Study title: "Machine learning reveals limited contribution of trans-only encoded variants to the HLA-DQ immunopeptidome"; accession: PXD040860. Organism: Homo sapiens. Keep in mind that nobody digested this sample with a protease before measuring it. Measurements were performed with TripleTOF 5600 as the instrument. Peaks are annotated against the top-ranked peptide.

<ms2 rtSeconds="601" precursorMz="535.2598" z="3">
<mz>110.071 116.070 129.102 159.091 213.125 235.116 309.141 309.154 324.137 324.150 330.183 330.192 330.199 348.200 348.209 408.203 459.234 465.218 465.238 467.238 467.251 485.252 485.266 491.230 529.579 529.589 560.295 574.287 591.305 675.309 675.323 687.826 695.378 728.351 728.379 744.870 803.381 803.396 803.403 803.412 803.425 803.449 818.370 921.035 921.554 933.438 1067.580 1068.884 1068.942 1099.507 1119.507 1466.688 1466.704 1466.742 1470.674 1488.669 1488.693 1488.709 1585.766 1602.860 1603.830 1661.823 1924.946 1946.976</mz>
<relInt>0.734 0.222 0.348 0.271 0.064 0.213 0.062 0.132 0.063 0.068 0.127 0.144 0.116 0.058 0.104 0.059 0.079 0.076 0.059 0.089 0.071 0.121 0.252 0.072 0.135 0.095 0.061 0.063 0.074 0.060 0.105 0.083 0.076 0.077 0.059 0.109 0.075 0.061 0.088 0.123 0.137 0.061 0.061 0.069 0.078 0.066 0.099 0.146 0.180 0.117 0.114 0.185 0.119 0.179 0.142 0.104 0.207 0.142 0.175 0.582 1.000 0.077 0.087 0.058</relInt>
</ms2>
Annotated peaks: 116.070 -> y1 | 574.287 -> y5 | 675.323 -> y6 | 933.438 -> y9 | 1119.507 -> y10 | 1466.704 -> y13 | 235.116 -> b2 | 348.200 -> b3 | 485.266 -> b4 | 728.351 -> b6 | 408.203 -> b7(2+) | 465.218 -> b8(2+) | 687.826 -> b12(2+) | 1488.693 -> b13 | 744.870 -> b13(2+) | 330.192 -> b3-18 | 467.251 -> b4-18 | 1099.507 -> b10-18 | 1470.674 -> b13-18 | 529.579 -> precursor-17(3+) | 591.305 -> internal PIHWG | 110.071 -> imm. H | 159.091 -> imm. W
Putative IDs:
  HPIHWGSNTSKENP (99%)
Modifications: none
Molecular formula: C70H102N22O22
Mass error: +2.3 ppm
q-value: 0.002
From protein: Cytokine receptor common subunit gamma (IL2RG, P31785)
Residues: 242-255
Species: Homo sapiens
Order not fixed by the main ion series: S10-E12